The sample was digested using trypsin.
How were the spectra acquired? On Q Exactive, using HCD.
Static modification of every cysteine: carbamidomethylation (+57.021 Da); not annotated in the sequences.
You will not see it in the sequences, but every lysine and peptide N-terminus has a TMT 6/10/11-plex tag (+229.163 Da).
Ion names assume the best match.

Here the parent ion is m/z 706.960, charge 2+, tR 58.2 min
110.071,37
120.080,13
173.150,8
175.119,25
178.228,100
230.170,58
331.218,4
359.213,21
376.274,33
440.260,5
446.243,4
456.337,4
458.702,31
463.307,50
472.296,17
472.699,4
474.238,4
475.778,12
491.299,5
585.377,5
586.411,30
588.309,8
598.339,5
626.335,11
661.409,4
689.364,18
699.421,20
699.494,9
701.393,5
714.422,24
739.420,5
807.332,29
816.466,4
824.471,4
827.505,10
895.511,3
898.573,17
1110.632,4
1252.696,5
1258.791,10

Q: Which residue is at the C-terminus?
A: Lysine (K)

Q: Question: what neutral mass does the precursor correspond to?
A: Subtract 1.00728 from the m/z and multiply the result by 2: 1411.905 Da.

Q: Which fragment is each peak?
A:
376.27 y1 +K
586.41 y3 +PL
699.49 y4 +L
359.21 b1 +E
472.30 b2 +I
585.38 b3 +I
714.42 b4 +E
827.51 b5 +L
331.22 a1
230.17 cleaved tag

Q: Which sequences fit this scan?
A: EIIELPLK
Match confidence: 98%